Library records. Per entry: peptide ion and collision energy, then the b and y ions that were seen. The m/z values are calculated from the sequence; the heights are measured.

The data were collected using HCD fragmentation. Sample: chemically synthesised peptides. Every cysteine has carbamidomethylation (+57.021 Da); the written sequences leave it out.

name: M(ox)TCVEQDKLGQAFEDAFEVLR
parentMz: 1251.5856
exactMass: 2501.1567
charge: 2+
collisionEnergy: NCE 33
mass: [175.119,249.090,387.271,409.121,663.382,734.420,849.446,933.473,978.489,997.995,1047.529,1121.497,1125.557,1127.544,1196.595,1381.675,1494.759,1622.854,1737.881,1768.752,1994.982]
h: [178,123,164,164,96,521,151,110,151,82,82,96,301,178,397,1000,493,301,178,110,137]
assignment: ["y1","b2","y3","b3","y5","y6","y7","y16++","y8","y17++","y18++","b9","y9","y19++","y10","y12","y13","y14","y15","b15","y17"]

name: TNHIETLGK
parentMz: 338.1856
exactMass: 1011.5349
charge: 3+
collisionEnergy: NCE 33
mass: [147.113,204.134,317.218,353.157,399.229,418.266,547.309,595.283,660.393]
h: [590,1000,240,360,90,150,120,100,60]
assignment: ["y1","y2","y3","b3","y7++","y4","y5","b5","y6"]

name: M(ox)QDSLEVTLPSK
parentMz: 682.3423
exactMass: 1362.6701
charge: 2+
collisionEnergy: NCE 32
mass: [147.113,234.145,276.101,331.198,391.128,444.282,478.160,545.329,591.244,644.398,720.287,773.440,819.355,886.524,920.403,973.556,1088.583,1216.642]
h: [80,110,180,1000,120,140,60,150,20,140,50,170,20,80,10,140,220,30]
assignment: ["y1","y2","b2","y3","b3","y4","b4","y5","b5","y6","b6","y7","b7","y8","b8","y9","y10","y11"]

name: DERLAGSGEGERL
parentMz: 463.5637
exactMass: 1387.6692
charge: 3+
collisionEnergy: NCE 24
mass: [132.102,237.637,245.077,288.203,293.153,302.158,321.664,330.669,365.180,374.185,393.691,401.178,402.696,417.246,474.267,514.262,572.807,585.299,603.310,629.295,642.321,660.331,729.353,747.363,786.374,804.385]
h: [30,30,30,50,60,30,120,100,120,80,140,40,30,70,1000,80,60,200,180,20,240,210,160,30,170,50]
assignment: ["y1","y4++","b2","y2","b5++","y5++","b6++","y6++","b7++","y7++","b8++","b3","y8++","y3","y4","b4","y11++","b5","y5","b12++","b6","y6","b7","y7","b8","y8"]

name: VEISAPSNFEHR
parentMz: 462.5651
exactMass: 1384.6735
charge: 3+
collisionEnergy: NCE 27
mass: [175.119,229.118,312.178,342.202,351.670,395.186,441.220,443.712,479.230,500.271,522.747,579.289,588.289,643.810,702.332,789.364,886.417,957.454,1044.486]
h: [40,480,60,20,10,20,50,1000,280,10,290,270,60,60,60,100,370,60,90]
assignment: ["y1","b2","y2","b3","y5++","y6++","y3","y7++","y8++","b5","y9++","y10++","y4","y11++","y5","y6","y7","y8","y9"]

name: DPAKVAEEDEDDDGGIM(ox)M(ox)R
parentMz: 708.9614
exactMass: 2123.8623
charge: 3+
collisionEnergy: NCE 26
mass: [175.119,213.087,235.099,284.124,291.641,320.151,322.154,348.662,356.187,406.175,412.219,420.709,463.689,469.190,478.222,511.287,521.202,542.743,582.274,582.325,585.724,600.257,639.295,643.237,657.770,696.317,707.758,711.367,715.284,743.794,772.305,811.344,828.847,840.410,921.380,926.371,955.437,956.899,1041.398,1084.479,1170.440,1199.506,1285.467,1314.533,1429.560,1543.603]
h: [110,120,30,160,80,110,220,250,10,150,180,90,80,1000,270,190,110,260,150,220,60,290,470,50,250,870,50,310,240,100,170,520,40,310,40,370,300,40,280,170,40,100,20,70,50,50]
assignment: ["y1","b2","y3++","b3","y4++","y5++","y2","y6++","b7++","y7++","b4","b8++","y8++","y3","b9++","b5","y9++","b10++","y4","b6","y10++","b11++","y5","y11++","b12++","y6","y12++","b7","b13++","b14++","b15++","y7","b16++","b8","y16++","y8","b9","y17++","y9","b10","y10","b11","y11","b12","b13","b15"]

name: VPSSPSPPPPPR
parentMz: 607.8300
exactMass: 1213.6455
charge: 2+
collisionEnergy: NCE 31
mass: [175.119,197.128,272.172,284.160,330.695,369.224,371.193,374.211,422.737,466.277,468.245,555.277,558.296,563.330,660.383,747.415,844.468,931.500,1018.532,1115.584]
h: [10,150,20,80,600,80,200,40,180,160,10,110,690,210,530,190,1000,180,440,60]
assignment: ["y1","b2","y2","b3","y6++","y3","b4","y7++","y8++","y4","b5","b6","y11++","y5","y6","y7","y8","y9","y10","y11"]

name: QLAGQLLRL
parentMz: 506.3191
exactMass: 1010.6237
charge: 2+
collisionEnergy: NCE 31
mass: [132.102,242.150,288.203,313.187,370.208,401.287,440.772,514.371,642.430,699.451,770.488,883.572]
h: [30,110,170,40,70,220,190,340,100,480,1000,80]
assignment: ["y1","b2","y2","b3","b4","y3","b8++","y4","y5","y6","y7","y8"]

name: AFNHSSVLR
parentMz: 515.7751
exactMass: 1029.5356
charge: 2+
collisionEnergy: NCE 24
mass: [175.119,219.113,288.203,333.156,349.701,387.271,406.722,470.215,474.303,480.257,557.247,561.336,644.279,698.394,743.347,812.437,856.431]
h: [160,200,50,70,370,30,1000,180,200,380,110,650,20,400,50,340,70]
assignment: ["y1","b2","y2","b3","y6++","y3","y7++","b4","y4","y8++","b5","y5","b6","y6","b7","y7","b8"]

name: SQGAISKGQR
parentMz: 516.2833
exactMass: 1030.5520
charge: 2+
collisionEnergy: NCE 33
mass: [175.119,216.098,273.119,288.167,344.156,344.709,360.199,380.227,408.738,457.241,472.767,488.294,575.326,688.410,759.447,816.469]
h: [63,428,254,16,222,32,175,48,333,32,95,127,571,349,127,1000]
assignment: ["y1","b2","b3","y5++","b4","y6++","y3","y7++","y8++","b5","y9++","y4","y5","y6","y7","y8"]

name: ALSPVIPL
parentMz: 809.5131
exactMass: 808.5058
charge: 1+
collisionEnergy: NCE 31
mass: [185.128,229.155,272.160,342.239,369.213,468.282,538.360,581.366,625.392,678.419]
h: [80,590,180,150,80,1000,70,380,10,10]
assignment: ["b2","y2","b3","y3","b4","b5","y5","b6","y6","b7"]

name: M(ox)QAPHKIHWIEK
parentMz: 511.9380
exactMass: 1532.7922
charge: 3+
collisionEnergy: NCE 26
mass: [147.113,276.101,276.155,291.129,347.138,355.176,356.692,389.239,411.718,413.235,477.282,480.248,545.811,573.287,575.319,581.250,594.338,629.856,693.886,694.351,709.345,712.378,825.462,953.557]
h: [270,330,160,20,290,90,120,70,70,70,170,140,350,80,260,50,1000,900,160,280,40,260,230,120]
assignment: ["y1","b2","y2","b5++","b3","b6++","y5++","y3","b7++","y6++","y7++","b8++","y8++","b9++","y4","b5","y9++","y10++","y11++","b11++","b6","y5","y6","y7"]